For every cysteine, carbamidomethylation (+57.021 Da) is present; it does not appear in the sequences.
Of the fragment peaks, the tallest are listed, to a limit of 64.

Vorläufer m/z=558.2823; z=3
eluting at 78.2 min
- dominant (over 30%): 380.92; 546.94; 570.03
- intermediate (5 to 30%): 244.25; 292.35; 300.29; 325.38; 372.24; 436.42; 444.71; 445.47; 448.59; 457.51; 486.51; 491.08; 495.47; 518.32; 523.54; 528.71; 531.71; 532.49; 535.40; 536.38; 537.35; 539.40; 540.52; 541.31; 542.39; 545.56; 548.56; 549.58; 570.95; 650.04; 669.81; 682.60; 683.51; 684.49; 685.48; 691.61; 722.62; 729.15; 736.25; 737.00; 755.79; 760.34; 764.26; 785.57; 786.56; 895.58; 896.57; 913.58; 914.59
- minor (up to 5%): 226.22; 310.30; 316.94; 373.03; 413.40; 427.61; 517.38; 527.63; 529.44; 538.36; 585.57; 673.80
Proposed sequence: YKDQPQQTFNIYK, probability 99%
Modifications: none; Source protein: Stabilin-1 (STAB1, Q9NY15); Protein positions: 465-477; Organism: Homo sapiens; Measured neutral mass: 1671.825 Da
Marked peaks:
310.30: y2
684.49: y5
785.57: y6
913.58: y7
457.51: y7++
570.03: y9++
691.61: y11++
755.79: y12++
292.35: b2
535.40: b4
316.94: b5++
760.34: b6
380.92: b6++
444.71: b7++
495.47: b8++
764.26: b12++
517.38: b4-H2O
518.32: b4-NH3
486.51: b8-H2O++
682.60: b11++ or y11-H2O++
685.48: y5 13C
786.56: y6 13C
914.59: y7 13C

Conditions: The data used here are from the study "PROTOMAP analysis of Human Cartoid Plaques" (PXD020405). Sample species: Homo sapiens. Conditions of this sample: material: carotid atherosclerotic plaque tissue; clinical group: carotid atherosclerosis; method: SDS-PAGE in-gel tryptic digest, label-free LC-MS/MS; fraction: gel band 1. The protease here was trypsin. Which fragmentation method? CID. Fragment masses are of low resolution, good to about 0.5 m/z.